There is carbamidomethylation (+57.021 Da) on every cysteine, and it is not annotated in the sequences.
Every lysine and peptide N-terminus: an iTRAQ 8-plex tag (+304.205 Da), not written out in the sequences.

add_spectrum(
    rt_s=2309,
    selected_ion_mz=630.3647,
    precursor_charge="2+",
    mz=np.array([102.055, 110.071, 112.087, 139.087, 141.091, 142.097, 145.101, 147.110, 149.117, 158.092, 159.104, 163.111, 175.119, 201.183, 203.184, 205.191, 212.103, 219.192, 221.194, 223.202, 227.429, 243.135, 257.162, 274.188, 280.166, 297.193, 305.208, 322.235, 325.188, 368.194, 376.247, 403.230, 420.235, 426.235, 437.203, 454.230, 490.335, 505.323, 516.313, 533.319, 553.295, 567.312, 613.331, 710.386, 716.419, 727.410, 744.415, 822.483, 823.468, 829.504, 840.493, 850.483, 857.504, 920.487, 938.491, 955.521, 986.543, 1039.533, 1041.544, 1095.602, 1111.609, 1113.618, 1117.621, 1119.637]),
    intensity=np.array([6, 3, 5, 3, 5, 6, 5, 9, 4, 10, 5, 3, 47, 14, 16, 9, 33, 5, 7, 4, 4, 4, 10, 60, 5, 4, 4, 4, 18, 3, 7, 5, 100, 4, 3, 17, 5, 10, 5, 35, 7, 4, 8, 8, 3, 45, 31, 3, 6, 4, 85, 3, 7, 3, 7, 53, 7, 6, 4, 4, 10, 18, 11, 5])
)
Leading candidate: DLPNIEVR [0.99]
Modifications: only the fixed ones; Monoisotopic mass: 1258.7188 Da; Explained intensity: 68%; Bond coverage: 6 of 7; Observed mass: 1258.715 Da; Order taken from the database: P3-N4
Assignments: 175.12 = y1, 274.19 = y2, 403.23 = y3, 516.31 = y4, 727.41 = y6, 840.49 = y7, 420.24 = b1, 533.32 = b2, 744.42 = b4, 857.50 = b5, 986.54 = b6, 158.09 = y1-NH3, 257.16 = y2-NH3, 613.33 = y5-NH3, 710.39 = y6-NH3, 822.48 = y7-H2O, 823.47 = y7-NH3, 505.32 = a2, 716.42 = a4, 829.50 = a5, 212.10 = int. PN, 243.14 = int. IE, 325.19 = int. LPN, 454.23 = int. PNIE, 553.30 = int. PNIEV, 102.06 = imm E, 112.09 = imm R-NH3

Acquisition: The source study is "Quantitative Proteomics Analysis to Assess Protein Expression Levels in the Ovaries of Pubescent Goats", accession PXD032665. Sampled organism(s): Capra hircus. The sample: strain: Anhui white goat; material: ovary; itraq mix: prepubertal and pubertal ovaries. Protein digestion was performed with trypsin. Spectra from Q Exactive HF.